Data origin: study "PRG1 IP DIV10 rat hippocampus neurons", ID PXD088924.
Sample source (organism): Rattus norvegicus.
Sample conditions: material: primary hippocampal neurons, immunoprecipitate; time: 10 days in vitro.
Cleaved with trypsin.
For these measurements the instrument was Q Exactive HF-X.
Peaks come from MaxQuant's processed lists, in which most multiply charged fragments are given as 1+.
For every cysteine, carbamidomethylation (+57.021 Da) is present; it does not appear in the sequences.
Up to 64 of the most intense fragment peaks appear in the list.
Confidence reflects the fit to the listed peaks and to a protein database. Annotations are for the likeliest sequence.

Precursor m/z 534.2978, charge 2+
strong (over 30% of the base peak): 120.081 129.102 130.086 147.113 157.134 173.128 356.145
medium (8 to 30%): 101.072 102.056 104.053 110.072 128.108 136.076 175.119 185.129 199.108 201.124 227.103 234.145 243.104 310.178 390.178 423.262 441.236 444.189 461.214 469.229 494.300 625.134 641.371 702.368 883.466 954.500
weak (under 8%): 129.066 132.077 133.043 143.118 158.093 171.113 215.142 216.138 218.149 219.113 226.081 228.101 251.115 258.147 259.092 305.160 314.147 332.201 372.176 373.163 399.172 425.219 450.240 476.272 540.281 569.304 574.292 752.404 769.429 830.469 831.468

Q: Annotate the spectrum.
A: 147.11 (y1), 310.18 (y2), 423.26 (y3), 494.30 (y4), 641.37 (y5), 769.43 (y6), 883.47 (y7), 954.50 (y8), 185.13 (b2), 574.29 (b5), 129.10 (y1-H2O), 130.09 (y1-NH3), 752.40 (y6-NH3), 157.13 (a2), 314.15 (ANQ internal), 390.18 (NQF internal), 461.21 (ANQF internal), 101.07 (imm(Q)), 120.08 (imm(F)), 136.08 (imm(Y))

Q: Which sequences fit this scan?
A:
1) LANQFALYK, firm

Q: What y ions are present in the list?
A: y1, y2, y3, y4, y5, y6, y7 and y8.

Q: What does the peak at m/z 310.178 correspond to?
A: For m/z 310.178, the assignment is y2: the last 2 residues (YK), charge 1+.

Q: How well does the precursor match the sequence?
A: We calculate m/z 534.2978, so the error is -0.1 ppm.

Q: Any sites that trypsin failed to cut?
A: The peptide contains none.